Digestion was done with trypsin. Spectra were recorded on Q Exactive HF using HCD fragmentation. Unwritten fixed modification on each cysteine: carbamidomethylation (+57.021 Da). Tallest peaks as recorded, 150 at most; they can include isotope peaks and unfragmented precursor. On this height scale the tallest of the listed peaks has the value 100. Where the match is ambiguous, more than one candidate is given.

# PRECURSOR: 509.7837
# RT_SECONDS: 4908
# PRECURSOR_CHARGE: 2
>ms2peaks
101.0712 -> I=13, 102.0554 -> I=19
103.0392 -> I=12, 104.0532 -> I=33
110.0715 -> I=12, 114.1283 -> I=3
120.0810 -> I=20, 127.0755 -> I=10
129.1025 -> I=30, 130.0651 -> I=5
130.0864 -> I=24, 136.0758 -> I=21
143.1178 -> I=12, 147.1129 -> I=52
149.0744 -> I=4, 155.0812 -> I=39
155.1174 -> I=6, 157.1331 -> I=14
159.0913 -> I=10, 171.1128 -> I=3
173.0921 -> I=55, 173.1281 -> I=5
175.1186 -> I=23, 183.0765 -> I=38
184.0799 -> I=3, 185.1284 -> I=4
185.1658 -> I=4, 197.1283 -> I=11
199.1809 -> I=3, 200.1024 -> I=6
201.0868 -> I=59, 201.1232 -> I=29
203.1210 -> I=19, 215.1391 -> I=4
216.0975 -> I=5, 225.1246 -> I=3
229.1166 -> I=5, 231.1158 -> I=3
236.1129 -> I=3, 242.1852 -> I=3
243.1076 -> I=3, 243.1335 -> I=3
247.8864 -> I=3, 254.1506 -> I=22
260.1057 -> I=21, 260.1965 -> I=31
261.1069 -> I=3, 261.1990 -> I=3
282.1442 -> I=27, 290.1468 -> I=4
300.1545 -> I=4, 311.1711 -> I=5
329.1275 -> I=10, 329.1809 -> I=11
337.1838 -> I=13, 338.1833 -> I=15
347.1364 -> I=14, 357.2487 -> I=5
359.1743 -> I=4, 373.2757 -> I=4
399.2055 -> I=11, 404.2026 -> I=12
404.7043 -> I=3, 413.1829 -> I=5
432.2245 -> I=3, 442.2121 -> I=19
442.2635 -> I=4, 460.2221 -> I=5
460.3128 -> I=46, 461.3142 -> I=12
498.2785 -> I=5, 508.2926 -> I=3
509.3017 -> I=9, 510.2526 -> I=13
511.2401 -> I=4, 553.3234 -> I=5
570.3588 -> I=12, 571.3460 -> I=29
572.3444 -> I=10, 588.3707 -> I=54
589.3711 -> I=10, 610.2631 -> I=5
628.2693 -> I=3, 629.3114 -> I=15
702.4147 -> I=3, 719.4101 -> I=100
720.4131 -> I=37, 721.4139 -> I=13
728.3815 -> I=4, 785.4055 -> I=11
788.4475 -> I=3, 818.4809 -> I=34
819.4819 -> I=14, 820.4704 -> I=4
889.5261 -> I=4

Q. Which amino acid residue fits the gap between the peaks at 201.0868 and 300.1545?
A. Gap: 99.0677 | Match: valine (V) | Residue mass: 99.0684

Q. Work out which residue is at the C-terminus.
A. It is lysine (K).

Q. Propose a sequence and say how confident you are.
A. EAVMQSILK (high)

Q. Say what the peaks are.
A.
719.41  y6
201.09  b2
173.09  a2
588.37  y5
147.11  y1
460.31  y4
183.08  b2-H2O
720.41  y6+i
818.48  y7
104.05  imm(M)
260.20  y2
129.10  y1-H2O
571.35  y5-NH3
201.12  internal SI
282.14  b3-H2O
130.09  y1-NH3
260.11  internal MQ
203.12  internal VM-CO
102.06  a1
819.48  y7+i
347.14  internal MQS
721.41  y6+2i
101.07  imm(Q)
461.31  y4+i
143.12  internal AV-CO
570.36  y5-H2O
329.18  internal QSI
589.37  y5+i
329.13  internal MQS-H2O
572.34  y5-NH3+i
311.17  internal QSI-H2O
460.22  internal MQSI
173.13  internal SI-CO
413.18  b4-H2O
216.10  internal QS
442.26  internal QSIL
889.53  y8
373.28  y3
359.17  internal VMQ
300.15  b3
242.19  y2-H2O
184.08  b2-H2O+i
628.27  b6-H2O
261.11  internal MQ+i
231.12  internal VM
261.20  y2+i
171.11  internal AV

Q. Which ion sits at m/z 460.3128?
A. m/z 460.3128 is identified as y4, representing the last 4 residues (SILK), charge 1+.

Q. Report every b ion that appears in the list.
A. b2 and b3.